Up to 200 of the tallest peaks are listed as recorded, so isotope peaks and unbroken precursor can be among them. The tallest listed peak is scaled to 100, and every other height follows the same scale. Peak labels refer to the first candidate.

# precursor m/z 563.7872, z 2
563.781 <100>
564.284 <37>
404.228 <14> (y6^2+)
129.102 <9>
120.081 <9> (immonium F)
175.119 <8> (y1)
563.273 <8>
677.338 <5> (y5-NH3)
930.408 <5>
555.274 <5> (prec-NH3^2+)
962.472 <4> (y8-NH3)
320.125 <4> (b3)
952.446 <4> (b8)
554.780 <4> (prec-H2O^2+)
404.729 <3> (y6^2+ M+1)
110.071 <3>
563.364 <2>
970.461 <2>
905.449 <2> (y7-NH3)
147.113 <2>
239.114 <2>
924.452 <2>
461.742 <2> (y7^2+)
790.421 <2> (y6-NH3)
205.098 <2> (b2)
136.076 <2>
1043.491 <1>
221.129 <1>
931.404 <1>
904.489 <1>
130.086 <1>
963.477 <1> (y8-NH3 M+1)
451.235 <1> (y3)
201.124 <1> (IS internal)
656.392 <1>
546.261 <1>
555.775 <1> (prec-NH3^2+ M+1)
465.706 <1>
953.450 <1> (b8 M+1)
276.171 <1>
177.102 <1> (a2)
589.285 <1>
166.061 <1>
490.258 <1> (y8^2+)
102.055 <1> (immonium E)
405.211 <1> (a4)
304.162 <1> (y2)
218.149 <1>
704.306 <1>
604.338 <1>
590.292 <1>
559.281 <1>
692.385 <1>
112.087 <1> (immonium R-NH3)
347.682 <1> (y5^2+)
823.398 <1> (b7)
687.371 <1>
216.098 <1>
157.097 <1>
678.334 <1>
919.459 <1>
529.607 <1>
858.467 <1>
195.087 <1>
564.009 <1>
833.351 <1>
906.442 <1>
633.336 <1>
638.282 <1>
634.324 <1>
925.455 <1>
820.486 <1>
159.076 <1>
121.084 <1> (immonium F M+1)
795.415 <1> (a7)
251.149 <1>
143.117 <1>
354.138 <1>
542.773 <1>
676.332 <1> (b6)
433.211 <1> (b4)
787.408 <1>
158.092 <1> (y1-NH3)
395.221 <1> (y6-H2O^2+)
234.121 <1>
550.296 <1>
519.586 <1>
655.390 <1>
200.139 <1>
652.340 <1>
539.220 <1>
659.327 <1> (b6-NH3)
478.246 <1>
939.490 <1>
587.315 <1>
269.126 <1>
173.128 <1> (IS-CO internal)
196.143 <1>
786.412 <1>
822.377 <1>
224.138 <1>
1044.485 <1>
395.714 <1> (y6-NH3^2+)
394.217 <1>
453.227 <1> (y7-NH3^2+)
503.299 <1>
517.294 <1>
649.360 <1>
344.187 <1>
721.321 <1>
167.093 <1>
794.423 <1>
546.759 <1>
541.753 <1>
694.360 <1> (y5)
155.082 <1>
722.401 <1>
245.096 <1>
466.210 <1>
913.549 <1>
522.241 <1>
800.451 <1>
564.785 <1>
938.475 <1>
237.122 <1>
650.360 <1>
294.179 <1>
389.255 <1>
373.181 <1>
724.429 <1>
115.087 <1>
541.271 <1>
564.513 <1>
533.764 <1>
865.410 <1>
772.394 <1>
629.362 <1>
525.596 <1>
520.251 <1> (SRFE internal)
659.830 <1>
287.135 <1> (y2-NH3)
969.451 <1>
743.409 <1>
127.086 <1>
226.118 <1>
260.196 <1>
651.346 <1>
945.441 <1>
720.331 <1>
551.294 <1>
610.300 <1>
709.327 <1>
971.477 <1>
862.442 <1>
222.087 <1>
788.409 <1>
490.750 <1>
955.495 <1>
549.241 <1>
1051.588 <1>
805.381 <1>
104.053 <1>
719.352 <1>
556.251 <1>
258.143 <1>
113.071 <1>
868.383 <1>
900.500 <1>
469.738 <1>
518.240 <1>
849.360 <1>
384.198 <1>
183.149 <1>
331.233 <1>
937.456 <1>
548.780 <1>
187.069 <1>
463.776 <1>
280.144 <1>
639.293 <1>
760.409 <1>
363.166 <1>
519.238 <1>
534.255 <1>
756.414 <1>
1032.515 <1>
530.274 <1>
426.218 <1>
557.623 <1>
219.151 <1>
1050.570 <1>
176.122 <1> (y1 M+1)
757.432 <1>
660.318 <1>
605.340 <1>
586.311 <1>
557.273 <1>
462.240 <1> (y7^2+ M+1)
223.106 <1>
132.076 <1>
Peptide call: FGDISRFER [firm, 99%]
Mods: none; Chemical formula: C50H75N15O15; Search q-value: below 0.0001; Protein match: histidine kinase (Celly_3284, F0RF84)

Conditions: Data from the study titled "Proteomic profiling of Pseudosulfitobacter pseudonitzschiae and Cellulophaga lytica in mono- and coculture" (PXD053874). Species in the dataset: Cellulophaga lytica and Pseudosulfitobacter pseudonitzschiae. The sample: material: cells from agar colonies; medium: RMAR agar (1.2% agar). For digestion, trypsin was used. The mass spectrometer used was Orbitrap Exploris 480, with HCD as the fragmentation method.